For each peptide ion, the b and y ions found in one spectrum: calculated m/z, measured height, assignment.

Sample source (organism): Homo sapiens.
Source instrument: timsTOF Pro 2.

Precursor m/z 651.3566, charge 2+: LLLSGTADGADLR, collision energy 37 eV
227.175 / 27 "b2"
288.203 / 100 "y2"
403.230 / 58 "y3"
474.267 / 39 "y4"
531.289 / 86 "y5"
585.361 / 12 "b6"
646.315 / 39 "y6"
656.398 / 30 "b7"
717.353 / 86 "y7"
818.400 / 38 "y8"
875.422 / 24 "y9"
962.454 / 10 "y10"
1014.510 / 49 "b11"
1075.538 / 87 "y11"
1188.622 / 10 "y12"

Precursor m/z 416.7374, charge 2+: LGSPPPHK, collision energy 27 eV
284.172 / 19 "y2"
381.224 / 11 "y3"
478.277 / 100 "y4"
549.303 / 12 "b6"
575.330 / 13 "y5"
662.362 / 21 "y6"
686.362 / 34 "b7"
719.383 / 30 "y7"

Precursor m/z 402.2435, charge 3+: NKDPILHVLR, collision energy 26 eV
262.669 / 80 "y4++"
387.271 / 37 "y3"
424.279 / 80 "y7++"
455.225 / 17 "b4"
524.330 / 34 "y4"
637.414 / 34 "y5"
750.498 / 100 "y6"
847.551 / 15 "y7"

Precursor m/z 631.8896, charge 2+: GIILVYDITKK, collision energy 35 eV
275.208 / 52 "y2"
284.197 / 100 "b3"
376.255 / 46 "y3"
397.281 / 57 "b4"
489.340 / 49 "y4"
496.349 / 19 "b5"
604.366 / 41 "y5"
767.430 / 55 "y6"
774.440 / 28 "b7"
866.498 / 90 "y7"
979.582 / 27 "y8"
1092.666 / 10 "y9"

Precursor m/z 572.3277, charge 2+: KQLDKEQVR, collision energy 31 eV
257.161 / 16 "b2"
370.245 / 32 "b3"
402.246 / 16 "y3"
485.272 / 22 "b4"
531.289 / 75 "y4"
613.367 / 23 "b5"
659.383 / 54 "y5"
774.410 / 28 "y6"
870.468 / 34 "b7"
887.495 / 100 "y7"
969.536 / 26 "b8"
1015.553 / 23 "y8"

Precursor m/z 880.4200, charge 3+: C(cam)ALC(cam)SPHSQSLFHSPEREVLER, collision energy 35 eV
345.159 / 46 "b3"
505.190 / 13 "b4"
645.357 / 23 "y5"
975.993 / 54 "y16++"
1024.519 / 13 "y17++"
1068.035 / 40 "y18++"
1148.050 / 11 "y19++"
1204.592 / 100 "y20++"
1233.070 / 30 "b21++"

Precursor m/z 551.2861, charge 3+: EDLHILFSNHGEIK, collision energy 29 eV
260.197 / 45 "y2"
446.261 / 35 "y4"
583.320 / 47 "y5"
608.304 / 42 "b5"
632.309 / 100 "b11++"
647.849 / 44 "y11++"
721.388 / 45 "b6"
931.463 / 24 "y8"
1044.547 / 51 "y9"

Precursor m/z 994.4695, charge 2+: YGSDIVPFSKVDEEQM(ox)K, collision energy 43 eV
422.207 / 78 "y3"
423.151 / 47 "b4"
536.235 / 98 "b5"
551.249 / 56 "y4"
635.304 / 20 "b6"
680.292 / 44 "y5"
894.387 / 51 "y7"
966.457 / 42 "b9"
1256.583 / 100 "y10"
1353.635 / 40 "y11"

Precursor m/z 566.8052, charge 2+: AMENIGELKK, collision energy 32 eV
203.085 / 82 "b2"
275.208 / 77 "y2"
388.292 / 55 "y3"
446.170 / 48 "b4"
517.334 / 55 "y4"
559.254 / 87 "b5"
574.356 / 100 "y5"
687.440 / 54 "y6"
801.483 / 48 "y7"
930.525 / 62 "y8"

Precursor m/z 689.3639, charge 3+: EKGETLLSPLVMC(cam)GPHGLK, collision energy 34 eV
317.218 / 54 "y3"
429.732 / 98 "b8++"
499.749 / 53 "y9++"
545.257 / 100 "b5"
604.818 / 91 "y11++"
608.352 / 61 "y6"
648.334 / 33 "y12++"
658.341 / 31 "b6"
768.382 / 55 "y7"
771.425 / 26 "b7"
858.457 / 41 "b8"
899.423 / 12 "y8"
904.974 / 31 "y17++"
998.491 / 47 "y9"
1068.594 / 15 "b10"
1208.628 / 25 "y11"
1295.660 / 13 "y12"

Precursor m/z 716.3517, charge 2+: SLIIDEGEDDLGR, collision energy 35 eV
201.123 / 40 "b2"
314.207 / 13 "b3"
345.224 / 30 "y3"
427.292 / 58 "b4"
460.251 / 14 "y4"
542.318 / 14 "b5"
575.278 / 42 "y5"
671.361 / 27 "b6"
704.321 / 62 "y6"
761.342 / 56 "y7"
890.385 / 100 "y8"
1005.412 / 48 "y9"
1118.496 / 31 "y10"
1231.580 / 83 "y11"

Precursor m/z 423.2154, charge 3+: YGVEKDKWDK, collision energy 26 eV
262.140 / 35 "y2"
410.222 / 50 "y6++"
448.219 / 73 "y3"
474.743 / 100 "y7++"
524.277 / 51 "y8++"
552.788 / 50 "y9++"
576.314 / 80 "y4"
691.341 / 78 "y5"
692.325 / 35 "b6"
819.436 / 18 "y6"
948.479 / 14 "y7"

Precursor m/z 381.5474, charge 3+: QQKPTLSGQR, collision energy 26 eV
360.199 / 57 "y3"
447.231 / 59 "y4"
560.315 / 100 "y5"
661.363 / 48 "y6"
758.416 / 33 "y7"

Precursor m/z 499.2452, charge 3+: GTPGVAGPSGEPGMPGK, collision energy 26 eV
540.278 / 21 "b7"
620.803 / 100 "y14++"
637.330 / 41 "b8"
669.330 / 27 "y15++"
715.344 / 10 "y7"
724.362 / 43 "b9"
859.398 / 53 "y9"
1007.479 / 23 "b12"